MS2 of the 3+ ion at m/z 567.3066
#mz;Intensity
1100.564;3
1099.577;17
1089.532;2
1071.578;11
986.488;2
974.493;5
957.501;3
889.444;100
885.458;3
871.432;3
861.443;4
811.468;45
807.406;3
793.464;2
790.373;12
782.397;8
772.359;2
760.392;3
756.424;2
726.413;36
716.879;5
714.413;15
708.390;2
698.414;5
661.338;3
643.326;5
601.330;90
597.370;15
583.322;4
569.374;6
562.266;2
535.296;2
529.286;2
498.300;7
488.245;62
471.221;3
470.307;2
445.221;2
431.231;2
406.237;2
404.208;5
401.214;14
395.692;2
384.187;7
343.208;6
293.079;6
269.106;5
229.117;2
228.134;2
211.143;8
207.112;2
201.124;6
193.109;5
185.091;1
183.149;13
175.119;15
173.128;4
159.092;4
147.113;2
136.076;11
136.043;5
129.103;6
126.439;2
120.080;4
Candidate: LREVVEM[+31.9898]PLLSPER
Probability correct: 90%
Chemical formula: C73H126N20O24S | Precursor error: +0.3 ppm | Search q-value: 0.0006 | Protein: 26S proteasome regulatory subunit 7 homolog (SMACR_00604, A0A8S8ZNW1) | Position in protein: 193-206 | Organism: Sordaria macrospora | Order taken from the database: L1-V4, P12-E13
Fragment assignments: 173.13 = internal-LS-CO; 175.12 = y(1); 183.15 = internal-PL-CO; 185.09 = internal-SP; 201.12 = internal-LS; 211.14 = internal-PL; 229.12 = internal-EV; 293.08 = internal-EM[+31.9898]; 384.19 = y(3)-NH3; 401.21 = y(3); 406.24 = y(7)++; 445.22 = b(7)++; 470.31 = a(4); 471.22 = y(4)-NH3; 488.25 = y(4); 498.30 = b(4); 569.37 = a(5); 583.32 = y(5)-H2O; 597.37 = b(5); 601.33 = y(5); 698.41 = a(6); 714.41 = y(6); 726.41 = b(6); 811.47 = y(7); 861.44 = a(7); 871.43 = b(7)-H2O; 889.44 = b(7); 974.49 = y(8); 986.49 = b(8); 1071.58 = a(9); 1099.58 = b(9)

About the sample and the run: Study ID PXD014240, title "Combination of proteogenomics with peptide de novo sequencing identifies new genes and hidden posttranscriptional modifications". The sample was obtained from Sordaria macrospora. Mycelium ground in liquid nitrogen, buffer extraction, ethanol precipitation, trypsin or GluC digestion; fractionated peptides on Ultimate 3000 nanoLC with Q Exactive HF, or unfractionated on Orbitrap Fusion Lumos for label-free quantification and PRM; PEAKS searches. Sample details: strain: R19027 (wild type); genotype: wild type; genome: PRJNA391581; material: mycelium; time: 7 days; medium: BMM liquid medium; method: trypsin digestion, pH 8. Enzymatic digestion was performed using trypsin.